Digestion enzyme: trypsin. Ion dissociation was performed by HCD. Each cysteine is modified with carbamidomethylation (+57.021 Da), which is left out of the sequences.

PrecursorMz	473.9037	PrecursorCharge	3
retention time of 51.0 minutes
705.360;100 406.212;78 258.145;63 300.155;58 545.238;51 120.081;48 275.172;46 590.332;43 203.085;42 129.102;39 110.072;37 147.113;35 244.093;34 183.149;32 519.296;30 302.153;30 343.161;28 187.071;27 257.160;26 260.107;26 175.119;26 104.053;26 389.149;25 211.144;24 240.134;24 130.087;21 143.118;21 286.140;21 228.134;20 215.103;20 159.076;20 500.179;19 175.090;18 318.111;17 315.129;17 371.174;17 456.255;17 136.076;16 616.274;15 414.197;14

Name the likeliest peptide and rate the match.
MAVQDAVDALMQK
Estimated probability: 99%

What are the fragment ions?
[(104.053, "imm. M"), (129.102, "y1-H2O"), (130.087, "y1-NH3"), (147.113, "y1"), (159.076, "internal-DA-CO"), (175.090, "a2"), (187.071, "internal-DA"), (203.085, "b2"), (215.103, "internal-VD"), (228.134, "internal-VQ"), (244.093, "internal-QD"), (257.160, "y2-H2O"), (258.145, "y2-NH3"), (260.107, "internal-MQ"), (275.172, "y2"), (286.140, "internal-DAV"), (300.155, "internal-DAL"), (302.153, "b3"), (315.129, "internal-QDA"), (343.161, "internal-VQD"), (406.212, "y3"), (414.197, "internal-AVQD"), (519.296, "y4"), (545.238, "b5"), (590.332, "y5"), (616.274, "b6"), (705.360, "y6")]